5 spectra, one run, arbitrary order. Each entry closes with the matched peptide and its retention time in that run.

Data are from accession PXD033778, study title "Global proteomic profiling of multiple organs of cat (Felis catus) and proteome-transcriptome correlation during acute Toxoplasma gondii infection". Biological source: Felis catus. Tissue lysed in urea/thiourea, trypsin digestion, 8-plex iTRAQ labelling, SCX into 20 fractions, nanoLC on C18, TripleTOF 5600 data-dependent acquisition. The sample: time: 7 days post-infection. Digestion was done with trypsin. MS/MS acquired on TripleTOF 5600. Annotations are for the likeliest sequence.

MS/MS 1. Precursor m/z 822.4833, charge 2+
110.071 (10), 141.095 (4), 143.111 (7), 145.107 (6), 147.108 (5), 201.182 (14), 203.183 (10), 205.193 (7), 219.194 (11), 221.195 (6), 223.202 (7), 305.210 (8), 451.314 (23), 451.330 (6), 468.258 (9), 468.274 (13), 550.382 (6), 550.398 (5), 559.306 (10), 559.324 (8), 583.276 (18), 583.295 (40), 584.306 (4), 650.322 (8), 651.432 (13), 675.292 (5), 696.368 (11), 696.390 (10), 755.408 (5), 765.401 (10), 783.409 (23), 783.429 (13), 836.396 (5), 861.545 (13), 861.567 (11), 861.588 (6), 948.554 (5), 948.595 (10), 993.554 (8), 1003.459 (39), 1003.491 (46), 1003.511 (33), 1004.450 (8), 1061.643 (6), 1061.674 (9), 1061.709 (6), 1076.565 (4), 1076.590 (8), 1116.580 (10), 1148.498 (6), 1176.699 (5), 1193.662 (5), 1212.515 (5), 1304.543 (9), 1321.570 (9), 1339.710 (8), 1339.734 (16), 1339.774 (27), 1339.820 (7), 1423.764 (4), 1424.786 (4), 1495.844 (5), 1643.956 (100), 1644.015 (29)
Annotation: [(451.314, "y1"), (550.382, "y2"), (651.432, "y3"), (861.567, "y5"), (948.595, "y6"), (1061.674, "y7"), (1176.699, "y8"), (468.274, "b1"), (583.295, "b2"), (696.390, "b3"), (783.409, "b4"), (993.554, "b6"), (1193.662, "b8"), (765.401, "b4-H2O"), (1076.590, "b7-H2O"), (305.210, "intact tag")]
Proposed sequence: [iTRAQ8plex]-YDLSPITVK[iTRAQ8plex] [99%]
Retention time: 32.6 min

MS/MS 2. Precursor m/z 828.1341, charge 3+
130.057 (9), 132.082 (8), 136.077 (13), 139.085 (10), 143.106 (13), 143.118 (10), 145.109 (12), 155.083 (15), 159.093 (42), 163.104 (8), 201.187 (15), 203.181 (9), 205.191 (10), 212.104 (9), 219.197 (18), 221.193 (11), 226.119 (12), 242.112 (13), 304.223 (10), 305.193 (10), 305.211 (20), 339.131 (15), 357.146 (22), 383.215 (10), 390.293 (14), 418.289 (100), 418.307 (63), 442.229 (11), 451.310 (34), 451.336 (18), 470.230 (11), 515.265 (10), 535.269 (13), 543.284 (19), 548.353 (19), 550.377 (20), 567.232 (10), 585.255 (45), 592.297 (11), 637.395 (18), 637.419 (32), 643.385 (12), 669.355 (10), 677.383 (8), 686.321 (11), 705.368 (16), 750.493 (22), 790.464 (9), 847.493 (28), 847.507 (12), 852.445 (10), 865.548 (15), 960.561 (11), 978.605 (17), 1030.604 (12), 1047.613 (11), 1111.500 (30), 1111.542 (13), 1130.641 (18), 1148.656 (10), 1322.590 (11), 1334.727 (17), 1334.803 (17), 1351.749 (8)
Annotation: [(451.310, "y1"), (550.377, "y2"), (637.419, "y3"), (750.493, "y4"), (978.605, "y6"), (1334.727, "y10"), (418.289, "b1"), (790.464, "b4"), (847.493, "b5"), (960.561, "b6"), (1047.613, "b7"), (1148.656, "b8"), (847.507, "y5-H2O"), (1130.641, "b8-H2O"), (390.293, "a1"), (242.112, "internal PGS"), (543.284, "internal PQFGI"), (305.211, "intact tag")]
Proposed sequence: [iTRAQ8plex]-LPQFGISTPGSDLDISVK[iTRAQ8plex] [99%]
Retention time: 43.6 min

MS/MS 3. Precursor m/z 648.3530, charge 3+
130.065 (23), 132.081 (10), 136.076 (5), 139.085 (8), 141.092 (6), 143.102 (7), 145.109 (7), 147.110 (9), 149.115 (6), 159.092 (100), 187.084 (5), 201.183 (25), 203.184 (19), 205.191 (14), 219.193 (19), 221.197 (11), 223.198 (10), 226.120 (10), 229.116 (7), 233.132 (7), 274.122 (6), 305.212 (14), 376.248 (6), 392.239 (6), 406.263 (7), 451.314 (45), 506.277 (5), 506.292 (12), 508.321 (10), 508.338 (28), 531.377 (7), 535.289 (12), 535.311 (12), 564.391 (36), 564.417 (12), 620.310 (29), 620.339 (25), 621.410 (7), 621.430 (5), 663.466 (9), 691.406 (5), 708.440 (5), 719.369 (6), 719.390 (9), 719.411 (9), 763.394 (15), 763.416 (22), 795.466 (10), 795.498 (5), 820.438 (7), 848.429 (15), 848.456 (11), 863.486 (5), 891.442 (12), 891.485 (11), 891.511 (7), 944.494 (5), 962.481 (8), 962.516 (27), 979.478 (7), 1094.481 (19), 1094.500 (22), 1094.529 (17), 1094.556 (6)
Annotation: [(451.314, "y1"), (564.391, "y2"), (663.466, "y3"), (392.239, "b1"), (506.292, "b2"), (620.339, "b3"), (719.390, "b4"), (848.429, "b5"), (979.478, "b6"), (1094.500, "b7"), (820.438, "a5"), (159.092, "imm W"), (305.212, "intact tag")]
Proposed sequence: [iTRAQ8plex]-SNNVEMDWVLK[iTRAQ8plex] [99%]
Retention time: 38.1 min

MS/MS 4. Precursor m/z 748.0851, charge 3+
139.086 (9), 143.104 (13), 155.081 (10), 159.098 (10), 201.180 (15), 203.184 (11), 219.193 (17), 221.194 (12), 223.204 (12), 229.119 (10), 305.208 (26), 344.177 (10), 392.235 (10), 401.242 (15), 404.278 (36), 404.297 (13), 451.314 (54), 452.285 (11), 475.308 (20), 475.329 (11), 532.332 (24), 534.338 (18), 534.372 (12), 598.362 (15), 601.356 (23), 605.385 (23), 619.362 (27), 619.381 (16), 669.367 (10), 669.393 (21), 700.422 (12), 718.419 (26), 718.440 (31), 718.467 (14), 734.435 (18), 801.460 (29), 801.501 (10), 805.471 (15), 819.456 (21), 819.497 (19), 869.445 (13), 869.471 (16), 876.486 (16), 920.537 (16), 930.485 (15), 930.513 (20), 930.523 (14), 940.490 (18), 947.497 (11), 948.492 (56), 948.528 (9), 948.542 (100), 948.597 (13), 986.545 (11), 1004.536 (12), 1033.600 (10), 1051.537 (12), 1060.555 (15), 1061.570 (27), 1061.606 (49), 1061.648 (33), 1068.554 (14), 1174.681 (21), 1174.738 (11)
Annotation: [(451.314, "y1"), (598.362, "y2"), (669.393, "y3"), (869.471, "y5"), (940.490, "y6"), (1068.554, "y7"), (404.278, "b1"), (475.308, "b2"), (532.332, "b3"), (619.381, "b4"), (718.440, "b5"), (819.497, "b6"), (948.528, "b7"), (1061.606, "b8"), (1174.681, "b9"), (605.385, "y3-CH4SO"), (734.435, "y4-CH4SO"), (805.471, "y5-CH4SO"), (1051.537, "y7-NH3"), (601.356, "b4-H2O"), (700.422, "b5-H2O"), (801.460, "b6-H2O"), (930.523, "b7-H2O"), (920.537, "a7"), (344.177, "internal TEL")]
Proposed sequence: [iTRAQ8plex]-VAGSVTELIQAAEAM[Oxidation]K[iTRAQ8plex] [99%]
Retention time: 50.3 min

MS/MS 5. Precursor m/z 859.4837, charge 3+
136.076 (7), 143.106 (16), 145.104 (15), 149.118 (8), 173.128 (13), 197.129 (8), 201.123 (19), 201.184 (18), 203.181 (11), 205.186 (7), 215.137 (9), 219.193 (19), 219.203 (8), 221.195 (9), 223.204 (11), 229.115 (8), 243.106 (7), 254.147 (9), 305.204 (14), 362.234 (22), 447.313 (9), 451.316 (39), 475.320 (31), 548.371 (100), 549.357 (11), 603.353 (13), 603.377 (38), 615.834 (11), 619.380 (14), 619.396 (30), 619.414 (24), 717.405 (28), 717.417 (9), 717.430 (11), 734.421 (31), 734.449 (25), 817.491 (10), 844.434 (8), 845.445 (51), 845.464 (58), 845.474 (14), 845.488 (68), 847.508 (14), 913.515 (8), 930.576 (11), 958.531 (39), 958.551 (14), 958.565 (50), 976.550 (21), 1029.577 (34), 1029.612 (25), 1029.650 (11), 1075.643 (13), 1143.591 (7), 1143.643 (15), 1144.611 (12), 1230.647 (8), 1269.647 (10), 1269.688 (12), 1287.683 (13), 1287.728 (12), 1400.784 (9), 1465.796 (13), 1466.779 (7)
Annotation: [(451.316, "y1"), (548.371, "y2"), (619.414, "y3"), (734.421, "y4"), (847.508, "y5"), (976.550, "y6"), (1075.643, "y7"), (717.405, "y11^2"), (362.234, "b1"), (475.320, "b2"), (603.377, "b3"), (717.417, "b4"), (845.474, "b5"), (958.565, "b6"), (1029.612, "b7"), (1143.643, "b8"), (1287.683, "b10"), (1400.784, "b11"), (958.551, "y6-H2O"), (1269.688, "b10-H2O"), (173.128, "internal TV-CO"), (197.129, "internal LT-H2O"), (201.123, "internal TV"), (215.137, "internal LT")]
Proposed sequence: [iTRAQ8plex]-GLQNQIANSGLTVELDAPK[iTRAQ8plex] [99%]
Retention time: 37.9 min